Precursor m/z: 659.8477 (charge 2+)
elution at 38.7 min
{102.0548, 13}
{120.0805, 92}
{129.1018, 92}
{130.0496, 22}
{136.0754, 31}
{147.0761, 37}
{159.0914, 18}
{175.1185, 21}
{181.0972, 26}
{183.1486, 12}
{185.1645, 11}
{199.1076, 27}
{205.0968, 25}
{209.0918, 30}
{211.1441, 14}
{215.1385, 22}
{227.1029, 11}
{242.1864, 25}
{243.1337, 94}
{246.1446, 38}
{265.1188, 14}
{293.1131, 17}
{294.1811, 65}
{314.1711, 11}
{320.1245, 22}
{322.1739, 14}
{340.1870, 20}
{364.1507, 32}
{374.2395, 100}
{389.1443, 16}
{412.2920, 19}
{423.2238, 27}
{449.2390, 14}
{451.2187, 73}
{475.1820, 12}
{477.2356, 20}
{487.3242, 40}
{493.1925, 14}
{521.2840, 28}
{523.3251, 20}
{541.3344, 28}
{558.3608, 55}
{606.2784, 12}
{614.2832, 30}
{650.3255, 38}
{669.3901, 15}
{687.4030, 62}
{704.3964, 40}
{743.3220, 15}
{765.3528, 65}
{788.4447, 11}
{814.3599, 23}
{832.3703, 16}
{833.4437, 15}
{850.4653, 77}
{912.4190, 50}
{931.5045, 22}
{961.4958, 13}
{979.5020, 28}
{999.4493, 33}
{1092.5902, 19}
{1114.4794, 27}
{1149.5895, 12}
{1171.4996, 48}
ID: EPLEYEAIKVQ (confidence 99%)
Calculated mass: 1317.6816 Da; Mass error: -0.6 ppm; Bond coverage: 9 of 10; Protein match: succinate dehydrogenase (sdhA, A0A0S3UKA6); Protein positions: 644-654; Taxon: Prevotella intermedia; Specificity: one end was not made by the enzyme
Assignments: 374.24 [y3]; 243.13 [int(LE)]; 850.47 [y7]; 451.22 [b4-H2O]; 687.40 [y6]; 558.36 [y5]; 487.32 [y4]; 246.14 [y2]; 147.08 [y1]; 364.15 [int(YEA)]; 136.08 [imm. Y]; 614.28 [b5-H2O]; 209.09 [b2-H2O]; 979.50 [y8]; 541.33 [y5-NH3]; 199.11 [a2]; 242.19 [int(IK)]; 814.36 [b7-H2O]; 130.05 [y1-NH3]; 215.14 [int(LE-CO)]; 340.19 [b3]; 477.24 [int(YEAI)]; 412.29 [int(AIKV)]; 1092.59 [y9]; 293.11 [int(EY)]; 832.37 [b7]; 669.39 [y6-H2O]; 833.44 [y7-NH3]; 743.32 [b6-H2O]; 211.14 [int(PL)]; 322.17 [b3-H2O]; 265.12 [int(EY-CO)]; 493.19 [int(EYEA)]; 961.50 [y8-H2O]; 102.05 [a1]; 183.15 [int(PL-CO)]; 227.10 [b2]; 314.17 [int(EAI)]

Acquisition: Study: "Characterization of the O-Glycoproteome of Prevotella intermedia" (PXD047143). Sample organism: Prevotella intermedia ATCC 25611 = DSM 20706. Proteolytic enzyme: trypsin. MS instrument: Orbitrap Fusion Lumos.